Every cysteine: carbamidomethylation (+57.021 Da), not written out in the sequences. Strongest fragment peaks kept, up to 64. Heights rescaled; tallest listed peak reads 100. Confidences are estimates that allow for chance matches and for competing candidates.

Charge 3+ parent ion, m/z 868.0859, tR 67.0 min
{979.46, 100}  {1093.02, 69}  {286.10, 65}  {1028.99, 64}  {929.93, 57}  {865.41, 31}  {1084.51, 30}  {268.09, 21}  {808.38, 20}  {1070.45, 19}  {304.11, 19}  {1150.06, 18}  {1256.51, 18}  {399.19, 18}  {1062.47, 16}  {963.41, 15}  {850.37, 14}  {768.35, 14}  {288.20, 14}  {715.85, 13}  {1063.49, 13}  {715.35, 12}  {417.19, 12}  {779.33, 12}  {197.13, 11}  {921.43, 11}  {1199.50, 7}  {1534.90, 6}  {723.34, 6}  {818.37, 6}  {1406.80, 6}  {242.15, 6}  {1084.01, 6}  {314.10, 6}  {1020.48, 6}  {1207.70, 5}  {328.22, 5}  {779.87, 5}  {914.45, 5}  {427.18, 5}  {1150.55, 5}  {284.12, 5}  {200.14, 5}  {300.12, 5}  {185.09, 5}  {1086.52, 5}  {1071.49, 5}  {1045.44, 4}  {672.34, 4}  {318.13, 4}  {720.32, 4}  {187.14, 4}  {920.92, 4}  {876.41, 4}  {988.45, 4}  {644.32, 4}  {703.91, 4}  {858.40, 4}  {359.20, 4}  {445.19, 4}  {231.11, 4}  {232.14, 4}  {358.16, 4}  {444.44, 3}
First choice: DSTIQVVENGESSQGRFSVQMFR isolated at M+1 (0.90)
Modified residues: none; Chemical formula: C109H173N33O39S; Monoisotopic mass: 2600.2289 Da; Matched intensity: 63%; Protein: Uromodulin (UMOD, P07911)
Matched peaks:
  914.45 y7
  715.35 y12 2+
  779.87 y13 2+
  808.38 y14 2+
  865.41 y15 2+
  929.93 y16 2+
  979.46 y17 2+
  1028.99 y18 2+
  1093.02 y19 2+
  304.11 b3
  417.19 b4
  644.32 b6
  920.92 y16-H2O 2+
  921.43 y16-NH3 2+
  1020.48 y18-NH3 2+
  1084.01 y19-H2O 2+
  1084.51 y19-NH3 2+
  286.10 b3-H2O
  399.19 b4-H2O
  242.15 internal IQ
  715.85 y12 2+ isotope

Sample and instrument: The biological material was derived from Homo sapiens. The sample: material: urine; method: MStern blot, Q Exactive, 75 min gradient, DDA. The proteins were cleaved with trypsin. Fragmentation was carried out by HCD.